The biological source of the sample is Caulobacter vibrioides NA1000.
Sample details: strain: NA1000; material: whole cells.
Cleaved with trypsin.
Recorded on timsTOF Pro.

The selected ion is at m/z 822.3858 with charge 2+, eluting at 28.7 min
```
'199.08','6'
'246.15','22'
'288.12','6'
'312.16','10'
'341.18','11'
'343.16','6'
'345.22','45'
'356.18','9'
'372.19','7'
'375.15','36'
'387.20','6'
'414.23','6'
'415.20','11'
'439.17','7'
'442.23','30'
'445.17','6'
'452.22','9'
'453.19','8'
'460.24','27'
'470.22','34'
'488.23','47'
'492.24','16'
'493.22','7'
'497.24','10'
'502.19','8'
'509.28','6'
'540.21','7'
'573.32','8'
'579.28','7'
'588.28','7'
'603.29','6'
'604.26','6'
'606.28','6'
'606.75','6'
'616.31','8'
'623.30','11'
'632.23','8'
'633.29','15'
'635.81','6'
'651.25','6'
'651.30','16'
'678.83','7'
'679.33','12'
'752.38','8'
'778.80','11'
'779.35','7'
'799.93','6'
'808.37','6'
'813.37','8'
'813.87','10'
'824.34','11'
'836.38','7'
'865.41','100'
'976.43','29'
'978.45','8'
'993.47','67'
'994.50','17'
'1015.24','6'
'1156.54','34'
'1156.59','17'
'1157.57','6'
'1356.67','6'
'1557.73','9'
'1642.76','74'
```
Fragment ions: y2 (246.15) | y3 (345.22) | y8 (865.41) | y9 (993.47) | y9 2+ (497.24) | y10 (1156.54) | y12 2+ (678.83) | b3 (288.12) | b4 (375.15) | b5 (488.23) | b6 (651.30) | b7 (779.35) | b8 (836.38) | y9-NH3 (976.43) | b5-H2O (470.22) | b6-H2O (633.29) | a5 (460.24) | a6 (623.30) | parent-H2O 2+ (813.37) | parent-NH3 2+ (813.87) | internal SLYQ (492.24) | internal ESLY (493.22)
Sequence: SAESLYQGGENYVAR
Confidence: 99%
Theoretical neutral mass: 1642.7587 Da
Error: -1.0 ppm
Bonds covered: 8 of 14
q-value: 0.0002
From protein: OAR protein (CCNA_00974, A0A0H3C6X0)
Protein positions: 397-411
Protein's organism: Caulobacter vibrioides
Peptide ends: one end was not made by the enzyme
Order taken from the database: S1-E3, G9-Y12, A14-R15